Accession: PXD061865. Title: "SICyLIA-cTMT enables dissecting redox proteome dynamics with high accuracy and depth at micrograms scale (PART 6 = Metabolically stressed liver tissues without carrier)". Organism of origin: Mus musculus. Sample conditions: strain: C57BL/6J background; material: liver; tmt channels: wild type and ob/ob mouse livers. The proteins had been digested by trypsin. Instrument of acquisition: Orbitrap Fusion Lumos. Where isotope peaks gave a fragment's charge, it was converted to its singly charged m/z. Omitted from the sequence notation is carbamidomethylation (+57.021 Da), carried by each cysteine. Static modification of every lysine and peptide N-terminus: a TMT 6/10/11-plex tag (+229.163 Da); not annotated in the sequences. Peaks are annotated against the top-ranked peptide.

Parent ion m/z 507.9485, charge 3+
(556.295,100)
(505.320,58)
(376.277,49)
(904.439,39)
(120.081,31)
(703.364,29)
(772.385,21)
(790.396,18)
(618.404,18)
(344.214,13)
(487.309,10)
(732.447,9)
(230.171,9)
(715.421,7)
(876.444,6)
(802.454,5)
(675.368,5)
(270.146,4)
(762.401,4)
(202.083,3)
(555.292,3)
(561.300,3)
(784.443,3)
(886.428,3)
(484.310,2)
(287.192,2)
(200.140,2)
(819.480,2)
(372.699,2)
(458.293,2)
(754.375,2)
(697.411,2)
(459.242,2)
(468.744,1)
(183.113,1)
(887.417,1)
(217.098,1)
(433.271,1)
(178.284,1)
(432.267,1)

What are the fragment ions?
376.277 y1 +K, 505.320 y2 +E, 618.404 y3 +L, 732.447 y4 +N, 819.480 y5 +S, 287.192 b1 +G, 344.214 b2 +G, 556.295 b4 +PD, 703.364 b5 +F, 790.396 b6 +S, 904.439 b7 +N, 487.309 y2-H2O, 715.421 y4-NH3, 802.454 y5-NH3, 772.385 b6-H2O, 886.428 b7-H2O, 887.417 b7-NH3, 675.368 a5, 762.401 a6, 876.444 a7, 202.083 internal SN, 120.081 immonium F, 230.171 tag ion

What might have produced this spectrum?
GGPDFSNLEK
Confidence: 0.99

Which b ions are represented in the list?
b1, b2, b4, b5, b6 and b7.